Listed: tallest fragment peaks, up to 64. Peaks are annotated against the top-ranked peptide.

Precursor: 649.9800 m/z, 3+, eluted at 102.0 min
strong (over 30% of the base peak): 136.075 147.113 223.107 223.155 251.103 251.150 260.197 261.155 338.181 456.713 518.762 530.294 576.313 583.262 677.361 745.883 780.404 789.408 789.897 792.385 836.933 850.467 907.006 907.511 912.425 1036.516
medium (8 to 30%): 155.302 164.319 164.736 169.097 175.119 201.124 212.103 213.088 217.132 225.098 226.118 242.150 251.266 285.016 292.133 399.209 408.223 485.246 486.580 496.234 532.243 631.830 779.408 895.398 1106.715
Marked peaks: 147.113 is y1, 212.103 is b2, 261.155 is y2, 292.133 is b5^2, 338.181 is internal SHL, 408.223 is y3, 456.713 is b8^2, 496.234 is b9-18^2, 518.762 is y9^2, 576.313 is y5, 583.262 is b5, 677.361 is y6, 792.385 is y7, 895.398 is b8-17, 912.425 is b8, 1036.516 is y9
Likeliest peptide: PNFSHLTDPFDTPAFNK [0.99]
Modifications: none; Elemental formula: C90H126N22O27; Monoisotopic mass: 1946.9163 Da; Mass error: +1.0 ppm; Matched intensity: 40%; Bonds covered: 9 of 16; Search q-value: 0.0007; From protein: Nardilysin (Nrdc, Q8BHG1); Residues whose order the peaks leave open: P1-N2, F3-H5, L6-D8, P9-F10, P13-A14

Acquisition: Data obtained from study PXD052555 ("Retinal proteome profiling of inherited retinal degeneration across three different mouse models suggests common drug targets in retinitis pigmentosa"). The sample was obtained from Mus musculus. Experimental condition: material: retina; genotype: Pde6b rd10 homozygous; health: retinitis pigmentosa model; time: postnatal day 38; setting: dark rearing to postnatal day 28, then cyclic light rearing for 9 days; sex: male. The sample was digested using trypsin. Acquisition: HCD on Q Exactive.